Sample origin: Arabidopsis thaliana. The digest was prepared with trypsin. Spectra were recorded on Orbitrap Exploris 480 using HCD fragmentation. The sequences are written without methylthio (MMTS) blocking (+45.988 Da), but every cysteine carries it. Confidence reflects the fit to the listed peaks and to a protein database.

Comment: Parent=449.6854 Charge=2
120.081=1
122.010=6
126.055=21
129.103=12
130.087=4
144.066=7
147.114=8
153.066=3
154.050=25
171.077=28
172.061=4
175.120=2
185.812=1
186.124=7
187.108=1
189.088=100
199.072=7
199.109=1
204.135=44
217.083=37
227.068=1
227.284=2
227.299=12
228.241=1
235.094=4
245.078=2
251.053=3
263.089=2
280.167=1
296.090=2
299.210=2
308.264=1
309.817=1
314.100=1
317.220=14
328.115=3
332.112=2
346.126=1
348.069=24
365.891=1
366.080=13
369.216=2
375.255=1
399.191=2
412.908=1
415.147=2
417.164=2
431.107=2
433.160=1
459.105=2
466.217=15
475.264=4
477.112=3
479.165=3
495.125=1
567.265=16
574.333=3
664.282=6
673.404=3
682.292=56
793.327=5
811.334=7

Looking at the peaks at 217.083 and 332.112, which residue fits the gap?
The observed gap, 115.029, agrees with the residue mass of aspartate (D), 115.027.

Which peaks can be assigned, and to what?
147.114  y_1 +K
204.135  y_2 +G
317.220  y_3 +I
466.217  y_4 +C
567.265  y_5 +T
682.292  y_6 +D
811.334  y_7 +E
217.083  b_2 +SE
332.112  b_3 +D
433.160  b_4 +T
129.103  y_1-H2O
130.087  y_1-NH3
186.124  y_2-H2O
187.108  y_2-NH3
299.210  y_3-H2O
664.282  y_6-H2O
793.327  y_7-H2O
199.072  b_2-H2O
314.100  b_3-H2O
415.147  b_4-H2O
189.088  a_2
227.068  internal ED-H2O
235.094  internal CI-CO
245.078  internal ED
251.053  internal TC
263.089  internal CI
328.115  internal EDT-H2O
346.126  internal EDT
348.069  internal DTC-H2O
366.080  internal DTC
479.165  internal DTCI
495.125  internal EDTC

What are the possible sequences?
SEDTCIGK, probability 99%

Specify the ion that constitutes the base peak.
m/z 189.088 corresponds to a_2, i.e. the first 2 residues (SE), charge 1+, minus CO.

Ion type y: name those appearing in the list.
y1, y2, y3, y4, y5, y6 and y7.